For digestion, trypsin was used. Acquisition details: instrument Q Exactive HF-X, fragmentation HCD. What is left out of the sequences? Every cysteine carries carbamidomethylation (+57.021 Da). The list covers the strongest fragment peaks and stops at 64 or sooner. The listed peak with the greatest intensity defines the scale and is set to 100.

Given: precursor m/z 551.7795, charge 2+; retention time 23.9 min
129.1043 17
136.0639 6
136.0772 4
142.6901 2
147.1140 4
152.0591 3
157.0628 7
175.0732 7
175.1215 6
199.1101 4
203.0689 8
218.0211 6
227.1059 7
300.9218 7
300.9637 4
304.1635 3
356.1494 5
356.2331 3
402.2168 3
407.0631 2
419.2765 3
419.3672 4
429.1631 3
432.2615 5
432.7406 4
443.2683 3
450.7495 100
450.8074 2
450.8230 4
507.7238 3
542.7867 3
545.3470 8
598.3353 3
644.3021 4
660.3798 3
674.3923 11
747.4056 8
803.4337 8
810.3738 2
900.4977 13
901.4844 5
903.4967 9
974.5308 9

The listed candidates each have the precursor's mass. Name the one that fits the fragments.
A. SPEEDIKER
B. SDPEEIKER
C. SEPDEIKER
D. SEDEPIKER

Best fit: B
b and y ions with a match: 5 for A, 10 for B, 6 for C and 4 for D.

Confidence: confident, 99%
Explained peaks:
175.0732	a2
175.1215	y1
199.1101	int. PE-28
203.0689	b2
227.1059	int. PE
304.1635	y2
356.1494	int. PEE
402.2168	y6^2
429.1631	b4
432.2615	y3
450.7495	y7^2
545.3470	y4
674.3923	y5
803.4337	y6
900.4977	y7